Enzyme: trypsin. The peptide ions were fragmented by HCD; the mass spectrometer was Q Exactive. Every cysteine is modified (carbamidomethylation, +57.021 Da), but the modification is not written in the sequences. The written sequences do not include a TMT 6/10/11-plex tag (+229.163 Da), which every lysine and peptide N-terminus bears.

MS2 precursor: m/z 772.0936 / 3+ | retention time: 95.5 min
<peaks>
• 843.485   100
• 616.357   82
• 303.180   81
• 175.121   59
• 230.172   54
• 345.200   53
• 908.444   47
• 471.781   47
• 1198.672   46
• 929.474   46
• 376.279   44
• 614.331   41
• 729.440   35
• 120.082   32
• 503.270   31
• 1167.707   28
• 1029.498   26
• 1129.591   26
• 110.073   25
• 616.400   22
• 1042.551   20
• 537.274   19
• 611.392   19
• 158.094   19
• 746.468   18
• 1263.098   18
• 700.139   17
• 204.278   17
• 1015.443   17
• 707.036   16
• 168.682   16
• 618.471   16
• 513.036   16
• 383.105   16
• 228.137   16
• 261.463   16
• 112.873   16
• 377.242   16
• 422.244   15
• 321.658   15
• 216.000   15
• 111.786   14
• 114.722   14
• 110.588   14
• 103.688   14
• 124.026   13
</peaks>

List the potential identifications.
DGTILNVAATSISDLPVDQR
Confidence: very strong, 99%
Alternative assignments: n/a

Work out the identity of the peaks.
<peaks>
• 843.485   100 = b6+
• 616.357   82 = b4+
• 303.180   81 = y2+
• 175.121   59 = y1+
• 230.172   54 = whole tag
• 345.200   53 = b1+
• 908.444   47 = ?
• 471.781   47 = ?
• 1198.672   46 = ?
• 929.474   46 = y8+
• 376.279   44 = ?
• 614.331   41 = y5+
• 729.440   35 = b5+
• 120.082   32 = ?
• 503.270   31 = b3+
• 1167.707   28 = ?
• 1029.498   26 = ?
• 1129.591   26 = y10+
• 110.073   25 = ?
• 616.400   22 = ?
• 1042.551   20 = y9+
• 537.274   19 = ?
• 611.392   19 = ?
• 158.094   19 = y1-NH3+
• 746.468   18 = ?
• 1263.098   18 = ?
• 700.139   17 = ?
• 204.278   17 = ?
• 1015.443   17 = ?
• 707.036   16 = ?
• 168.682   16 = ?
• 618.471   16 = ?
• 513.036   16 = ?
• 383.105   16 = ?
• 228.137   16 = internal LN
• 261.463   16 = ?
• 112.873   16 = ?
• 377.242   16 = ?
• 422.244   15 = ?
• 321.658   15 = ?
• 216.000   15 = ?
• 111.786   14 = ?
• 114.722   14 = ?
• 110.588   14 = ?
• 103.688   14 = ?
• 124.026   13 = ?
</peaks>